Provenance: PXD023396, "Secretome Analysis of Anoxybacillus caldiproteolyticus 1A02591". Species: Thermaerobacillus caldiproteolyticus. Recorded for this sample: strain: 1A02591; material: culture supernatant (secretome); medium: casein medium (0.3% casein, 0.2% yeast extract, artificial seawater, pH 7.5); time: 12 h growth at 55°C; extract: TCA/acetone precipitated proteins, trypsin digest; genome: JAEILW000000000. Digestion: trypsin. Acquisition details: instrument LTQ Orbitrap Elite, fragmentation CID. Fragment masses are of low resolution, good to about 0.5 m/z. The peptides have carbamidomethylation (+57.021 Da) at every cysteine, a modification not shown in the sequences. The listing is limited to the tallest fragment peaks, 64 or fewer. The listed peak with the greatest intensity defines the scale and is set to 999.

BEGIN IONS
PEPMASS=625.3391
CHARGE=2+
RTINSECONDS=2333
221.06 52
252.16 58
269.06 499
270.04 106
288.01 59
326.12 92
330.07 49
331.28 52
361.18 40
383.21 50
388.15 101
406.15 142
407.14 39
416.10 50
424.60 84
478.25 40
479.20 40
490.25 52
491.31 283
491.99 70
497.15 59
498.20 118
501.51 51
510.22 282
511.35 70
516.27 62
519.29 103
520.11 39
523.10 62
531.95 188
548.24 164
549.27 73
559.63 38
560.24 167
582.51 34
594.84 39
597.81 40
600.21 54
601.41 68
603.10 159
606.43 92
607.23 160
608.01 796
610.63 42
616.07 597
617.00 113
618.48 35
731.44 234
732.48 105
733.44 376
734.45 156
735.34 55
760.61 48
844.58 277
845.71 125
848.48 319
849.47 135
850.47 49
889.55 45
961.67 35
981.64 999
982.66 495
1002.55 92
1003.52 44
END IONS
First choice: MHHLIQEITK
Confidence: near certain, 99%
Mods: none
Calculated mass: 1248.6649 Da
Precursor error: -1.0 ppm
Explained intensity: 48%
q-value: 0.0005
Taxon: Thermaerobacillus caldiproteolyticus
Observed mass: 1248.664 Da
Order not shown by the fragments: M1-H2, T9-K10
Peak labels: b2 269.06, y3 361.18, b3-H2O 388.15, b3 406.15, b3 M+1 407.14, y4 490.25, a4 or y8++ 491.31, b4 519.29, b4 M+1 520.11, y5-NH3 601.41, prec-H2O++ 616.07, y5 618.48, y6 731.44, y6 M+1 732.48, y7 844.58, y7 M+1 845.71, b7 889.55, y8 981.64, y8 M+1 982.66, b8 1002.55, b8 M+1 1003.52